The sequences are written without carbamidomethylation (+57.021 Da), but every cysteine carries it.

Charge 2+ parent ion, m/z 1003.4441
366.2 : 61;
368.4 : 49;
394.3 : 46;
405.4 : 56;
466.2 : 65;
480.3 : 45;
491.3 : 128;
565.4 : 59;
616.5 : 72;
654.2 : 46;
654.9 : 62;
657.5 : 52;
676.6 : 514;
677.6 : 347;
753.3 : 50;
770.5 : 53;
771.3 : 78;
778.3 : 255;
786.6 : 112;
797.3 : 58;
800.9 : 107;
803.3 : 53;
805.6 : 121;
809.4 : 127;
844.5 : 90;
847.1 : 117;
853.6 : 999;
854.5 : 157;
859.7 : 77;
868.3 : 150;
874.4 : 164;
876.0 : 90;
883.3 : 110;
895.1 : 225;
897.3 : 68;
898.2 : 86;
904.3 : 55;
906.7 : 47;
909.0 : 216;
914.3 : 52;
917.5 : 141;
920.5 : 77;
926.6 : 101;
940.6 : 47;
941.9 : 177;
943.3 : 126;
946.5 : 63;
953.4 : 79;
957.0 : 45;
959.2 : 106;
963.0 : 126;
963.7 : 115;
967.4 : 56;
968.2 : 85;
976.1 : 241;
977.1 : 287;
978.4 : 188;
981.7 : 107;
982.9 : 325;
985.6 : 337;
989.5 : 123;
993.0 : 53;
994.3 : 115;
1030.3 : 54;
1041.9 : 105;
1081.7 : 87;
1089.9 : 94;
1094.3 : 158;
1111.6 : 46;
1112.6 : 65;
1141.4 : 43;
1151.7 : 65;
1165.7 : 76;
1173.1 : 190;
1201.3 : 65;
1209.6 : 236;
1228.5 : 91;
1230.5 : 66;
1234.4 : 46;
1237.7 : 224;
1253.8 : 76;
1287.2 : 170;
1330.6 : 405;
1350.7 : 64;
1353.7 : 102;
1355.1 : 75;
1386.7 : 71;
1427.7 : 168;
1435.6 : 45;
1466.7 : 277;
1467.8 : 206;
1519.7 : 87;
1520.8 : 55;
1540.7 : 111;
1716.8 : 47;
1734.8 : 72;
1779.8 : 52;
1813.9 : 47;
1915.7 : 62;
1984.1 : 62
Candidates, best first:
1. GDQPAAGGDSDDDEPPPLPR, 0.99
Elemental formula: C82H124N24O35
Precursor mass error: +3.8 ppm
Explained intensity: 29%
Cleavages seen: 9 of 19
Measured neutral mass: 2004.874 Da
Labelled peaks:
| m/z | ion |
|---|---|
| 368.4 | y3-NH3 |
| 676.6 | y6 |
| 805.6 | y7 |
| 844.5 | y17-H2O²⁺ |
| 853.6 | y17²⁺ |
| 917.5 | y18²⁺ |
| 920.5 | y8 |
| 953.4 | b11-H2O |
| 1237.7 | y11 |
| 1330.6 | b14 |
| 1427.7 | b15 |
| 1466.7 | y14 |
| 1467.8 | y14 M+1 |
| 1519.7 | y15-H2O |
| 1716.8 | b18-H2O |
| 1734.8 | b18 |
| 1813.9 | b19-H2O |

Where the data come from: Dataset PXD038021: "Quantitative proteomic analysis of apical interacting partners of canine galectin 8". Species: Canis lupus familiaris. Recorded for this sample: treatment: GST-galectin 8 pull-down; extract: apical biotinylation and two-step affinity purification. Protein cleavage by trypsin. Fragment spectra were generated by CID and measured on LTQ Orbitrap Elite. Low-resolution MS/MS; allow 0.5 m/z on fragment masses.